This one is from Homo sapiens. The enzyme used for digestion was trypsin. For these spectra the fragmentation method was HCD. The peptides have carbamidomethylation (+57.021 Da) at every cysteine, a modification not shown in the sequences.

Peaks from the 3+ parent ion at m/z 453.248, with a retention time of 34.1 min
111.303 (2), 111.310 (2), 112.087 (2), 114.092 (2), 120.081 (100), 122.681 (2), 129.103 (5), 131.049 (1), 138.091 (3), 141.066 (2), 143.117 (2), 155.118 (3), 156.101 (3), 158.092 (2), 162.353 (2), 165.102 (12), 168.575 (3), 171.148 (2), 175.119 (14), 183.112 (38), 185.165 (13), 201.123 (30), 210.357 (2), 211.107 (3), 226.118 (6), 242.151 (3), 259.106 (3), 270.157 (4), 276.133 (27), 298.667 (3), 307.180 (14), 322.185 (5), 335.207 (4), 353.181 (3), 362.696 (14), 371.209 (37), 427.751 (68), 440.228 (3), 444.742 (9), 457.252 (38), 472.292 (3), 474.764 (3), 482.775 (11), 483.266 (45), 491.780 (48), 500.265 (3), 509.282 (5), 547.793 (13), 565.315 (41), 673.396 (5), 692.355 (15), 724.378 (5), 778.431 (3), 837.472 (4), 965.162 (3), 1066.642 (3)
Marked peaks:
| m/z | ion |
|---|---|
| 120.081 | imm F |
| 427.751 | y7^2 |
| 491.780 | y8^2 |
| 483.266 | y8-NH3^2 |
| 565.315 | y9^2 |
| 457.252 | y4 |
| 371.209 | y6^2 |
| 201.123 | a2 |
| 276.133 | int(FQ) |
| 175.119 | y1 |
| 307.180 | y5^2 |
| 362.696 | y6-NH3^2 |
| 226.118 | int(PQ) |
| 724.378 | y6-NH3 |
| 837.472 | y7-NH3 |
| 440.228 | y4-NH3 |
| 298.667 | y5-NH3^2 |
| 242.151 | int(QL) |
| 211.107 | b2-H2O |
| 112.087 | imm R-NH3 |
| 158.092 | y1-NH3 |
Best match: EVFQLQRPQGR
Confidence: 99%
Mods: none
Calculated mass: 1356.7262 Da
Intensity explained: 72%
Species: Homo sapiens
Precursor neutral mass: 1356.722 Da
Order not shown by the fragments: E1-V2, P8-G10